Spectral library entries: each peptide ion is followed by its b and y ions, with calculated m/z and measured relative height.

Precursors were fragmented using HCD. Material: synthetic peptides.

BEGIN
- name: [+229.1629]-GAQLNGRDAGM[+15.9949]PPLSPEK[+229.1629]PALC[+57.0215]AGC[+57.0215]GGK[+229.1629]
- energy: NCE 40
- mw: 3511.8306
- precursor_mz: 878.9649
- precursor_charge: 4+
n	Mass	Abund [%]	assignment
1	287.192	10	b1
2	358.229	14	b2
3	376.276	21	y1
4	433.297	18	y2
5	463.772	11	b7 2+
6	486.287	27	b3
7	490.319	34	y3
8	521.286	33	b8 2+
9	556.804	5	b9 2+
10	585.315	22	b10 2+
11	599.371	16	b4
12	610.310	4	y10 2+
13	650.349	20	y4
14	658.833	13	b11 2+
15	707.371	56	y5
16	713.414	15	b5
17	733.067	15	y17 3+
18	765.416	7	b18 3+
19	770.436	9	b6
20	778.408	40	y6
21	788.939	29	y11 2+
22	812.427	7	b14 2+
23	821.446	4	b20 3+
24	855.943	4	b15 2+
25	901.987	45	y13 2+
26	912.484	4	b22 3+
27	938.439	61	y7
28	945.503	32	y14 2+
29	1041.564	12	b8
30	1050.571	23	y16 2+
31	1051.523	29	y8
32	1052.544	11	y26 3+
33	1099.097	13	y17 2+
34	1112.601	5	b9
35	1122.560	14	y9
36	1169.622	10	b10
37	1219.612	100	y10
38	1236.644	8	y20 2+
39	1316.658	8	b11
40	1802.966	4	y13
END

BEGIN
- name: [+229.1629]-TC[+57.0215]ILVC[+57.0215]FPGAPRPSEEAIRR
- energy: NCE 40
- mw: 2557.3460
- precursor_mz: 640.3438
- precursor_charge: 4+
n	Mass	Abund [%]	assignment
1	175.119	87	y1
2	258.174	7	y4 2+
3	322.696	5	y5 2+
4	331.220	11	y2
5	444.304	2	y3
6	479.259	31	y8 2+
7	491.249	64	b2
8	515.341	3	y4
9	528.286	3	y14 3+
10	557.310	2	y9 2+
11	604.333	100	b3
12	605.836	4	y10 2+
13	641.355	19	y11 2+
14	644.384	3	y5
15	669.865	13	y12 2+
16	717.417	87	b4
17	718.392	71	y13 2+
18	791.926	12	y14 2+
19	801.428	8	b12 2+
20	816.485	42	b5
21	871.941	11	y15 2+
22	921.476	11	y16 2+
23	957.511	7	y8
24	976.516	15	b6
END

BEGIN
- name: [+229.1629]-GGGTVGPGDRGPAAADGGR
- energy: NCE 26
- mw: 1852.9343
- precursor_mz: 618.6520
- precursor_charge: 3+
n	Mass	Abund [%]	assignment
1	175.119	2	y1
2	289.162	20	y3
3	404.189	1	y4
4	464.240	7	y10 2+
5	502.282	2	b4
6	542.291	5	b10 2+
7	570.802	1	b11 2+
8	601.351	3	b5
9	619.328	100	b12 2+
10	654.847	1	b13 2+
11	658.372	4	b6
12	690.365	2	b14 2+
13	714.353	2	y8
14	725.884	3	b15 2+
15	771.374	4	y9
16	783.397	30	b16 2+
17	811.908	1	b17 2+
18	840.419	3	b18 2+
19	927.476	4	y10
END

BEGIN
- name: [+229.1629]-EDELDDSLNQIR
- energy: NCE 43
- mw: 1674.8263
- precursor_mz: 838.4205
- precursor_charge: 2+
n	Mass	Abund [%]	assignment
1	175.119	83	y1
2	288.203	17	y2
3	359.213	36	b1
4	416.262	10	y3
5	474.240	100	b2
6	530.305	8	y4
7	603.282	88	b3
8	643.389	6	y5
9	716.366	26	b4
10	730.421	51	y6
11	831.393	48	b5
12	845.448	20	y7
13	946.420	76	b6
14	960.474	3	y8
15	1033.452	24	b7
16	1073.559	3	y9
17	1146.536	2	b8
18	1202.601	4	y10
19	1260.579	3	b9
20	1317.628	2	y11
END

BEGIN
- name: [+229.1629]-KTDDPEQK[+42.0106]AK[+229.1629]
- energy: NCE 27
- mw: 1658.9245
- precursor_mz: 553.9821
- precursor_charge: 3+
n	Mass	Abund [%]	assignment
1	309.213	10	y3 2+
2	373.242	20	y4 2+
3	376.276	68	y1
4	393.713	19	b5 2+
5	447.313	100	y2
6	458.235	11	b6 2+
7	486.290	45	y6 2+
8	522.264	20	b7 2+
9	574.340	10	b3
10	607.317	77	b8 2+
11	617.418	45	y3
12	642.835	9	b9 2+
13	689.367	87	b4
14	745.477	17	y4
15	915.462	23	b6
16	1043.521	9	b7
END

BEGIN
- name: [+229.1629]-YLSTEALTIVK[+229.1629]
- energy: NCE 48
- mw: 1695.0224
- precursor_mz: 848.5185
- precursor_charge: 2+
n	Mass	Abund [%]	assignment
1	376.276	50	y1
2	393.234	100	b1
3	475.344	22	y2
4	506.318	37	b2
5	588.428	7	y3
6	593.350	22	b3
7	689.476	5	y4
8	694.397	13	b4
9	802.560	2	y5
10	823.440	35	b5
11	873.597	1	y6
12	894.477	23	b6
13	1007.561	6	b7
14	1108.609	2	b8
END

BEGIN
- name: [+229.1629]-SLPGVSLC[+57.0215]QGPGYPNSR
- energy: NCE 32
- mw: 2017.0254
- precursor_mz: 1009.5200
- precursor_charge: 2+
n	Mass	Abund [%]	assignment
1	175.119	13	y1
2	262.151	4	y2
3	317.202	100	b1
4	376.194	2	y3
5	430.286	59	b2
6	473.247	27	y4
7	527.339	2	b3
8	584.361	15	b4
9	636.310	4	y5
10	683.429	15	b5
11	693.331	2	y6
12	770.461	13	b6
13	790.384	14	y7
14	794.880	3	y15 2+
15	847.406	19	y8
16	883.545	7	b7
17	975.464	8	y9
18	1043.576	6	b8
19	1135.495	15	y10
20	1171.634	5	b9
21	1228.656	7	b10
22	1248.579	9	y11
23	1335.611	21	y12
24	1382.730	2	b12
25	1434.679	5	y13
26	1491.701	9	y14
27	1545.793	3	b13
28	1588.754	65	y15
29	1701.838	6	y16
30	1843.921	4	b16
END

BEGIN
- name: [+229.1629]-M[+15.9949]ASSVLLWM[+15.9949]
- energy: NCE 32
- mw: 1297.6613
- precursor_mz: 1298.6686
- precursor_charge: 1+
n	Mass	Abund [%]	assignment
1	166.053	2	y1
2	352.133	8	y2
3	377.206	12	b1
4	448.243	8	b2
5	465.217	2	y3
6	535.275	10	b3
7	578.301	1	y4
8	622.307	30	b4
9	721.375	65	b5
10	834.459	100	b6
11	947.543	88	b7
12	1133.623	15	b8
END

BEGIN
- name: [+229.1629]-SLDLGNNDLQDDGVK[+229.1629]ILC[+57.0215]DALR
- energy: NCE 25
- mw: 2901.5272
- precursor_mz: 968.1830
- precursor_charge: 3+
n	Mass	Abund [%]	assignment
1	175.119	11	y1
2	317.202	4	b1
3	359.240	36	y3
4	430.286	4	b2
5	545.313	36	b3
6	658.397	6	b4
7	687.410	100	y10 2+
8	744.924	38	y11 2+
9	747.382	2	y6
10	802.437	2	y12 2+
11	829.462	2	b6
12	860.466	4	y7
13	923.009	30	y14 2+
14	943.505	2	b7
15	1022.042	6	b15 2+
16	1058.532	23	b8
17	1078.584	6	b16 2+
18	1094.565	2	y17 2+
19	1123.076	9	y18 2+
20	1135.126	4	b17 2+
21	1171.616	4	b9
22	1179.618	28	y19 2+
23	1217.724	4	y8
24	1237.131	4	y20 2+
25	1272.654	32	b19 2+
26	1293.673	4	y21 2+
27	1364.715	6	b21 2+
28	1414.701	11	b11
29	1529.728	23	b12
END

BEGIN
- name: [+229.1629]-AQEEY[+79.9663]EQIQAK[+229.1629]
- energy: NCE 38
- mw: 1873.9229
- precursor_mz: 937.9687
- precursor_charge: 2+
n	Mass	Abund [%]	assignment
1	301.207	85	b1
2	376.276	100	y1
3	429.266	67	b2
4	447.313	96	y2
5	558.308	51	b3
6	575.371	81	y3
7	687.351	55	b4
8	688.456	29	y4
9	816.514	20	y5
10	930.381	17	b5
11	945.557	10	y6
12	1059.423	23	b6
13	1187.482	34	b7
14	1300.566	18	b8
15	1317.629	6	y8
16	1428.625	15	b9
17	1499.662	5	b10
END

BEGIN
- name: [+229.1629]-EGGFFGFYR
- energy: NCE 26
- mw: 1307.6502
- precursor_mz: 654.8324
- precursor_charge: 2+
n	Mass	Abund [%]	assignment
1	175.119	70	y1
2	338.182	7	y2
3	359.213	51	b1
4	416.234	8	b2
5	473.256	8	b3
6	542.272	7	y4
7	620.324	24	b4
8	689.341	11	y5
9	767.393	21	b5
10	824.414	58	b6
11	893.430	8	y7
12	950.452	69	y8
13	971.482	100	b7
14	1134.546	52	b8
END

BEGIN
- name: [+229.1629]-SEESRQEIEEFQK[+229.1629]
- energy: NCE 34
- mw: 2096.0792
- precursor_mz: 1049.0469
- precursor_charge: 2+
n	Mass	Abund [%]	assignment
1	317.202	9	b1
2	376.276	100	y1
3	446.245	22	b2
4	504.334	38	y2
5	575.287	25	b3
6	651.403	61	y3
7	659.328	9	b9 2+
8	662.319	7	b4
9	723.849	9	b10 2+
10	761.907	73	y10 2+
11	780.445	46	y4
12	818.421	25	b5
13	826.428	32	y11 2+
14	861.413	12	b12 2+
15	909.488	31	y5
16	1022.572	33	y6
17	1075.522	25	b7
18	1151.615	11	y7
19	1279.673	19	y8
20	1317.648	28	b9
21	1446.691	29	b10
22	1522.806	8	y10
23	1721.818	9	b12
END

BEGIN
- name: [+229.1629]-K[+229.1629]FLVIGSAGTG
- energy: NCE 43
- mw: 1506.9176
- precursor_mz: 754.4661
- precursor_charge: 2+
n	Mass	Abund [%]	assignment
1	177.087	50	y2
2	234.108	11	y3
3	530.370	72	b5 2+
4	558.881	100	b6 2+
5	587.428	67	b1
6	602.397	33	b7 2+
7	734.497	50	b2
8	847.581	61	b3
9	946.649	39	b4
10	1059.733	6	b5
11	1116.755	6	b6
END

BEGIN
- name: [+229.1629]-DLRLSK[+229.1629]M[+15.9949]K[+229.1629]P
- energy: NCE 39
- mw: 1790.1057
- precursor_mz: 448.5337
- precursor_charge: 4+
n	Mass	Abund [%]	assignment
1	116.071	7	y1
2	307.695	10	b3 2+
3	345.197	100	b1
4	407.753	1	b5 2+
5	445.285	3	y7 3+
6	458.281	7	b2
7	473.328	7	y2
8	482.979	12	y8 3+
9	532.831	1	y5 2+
END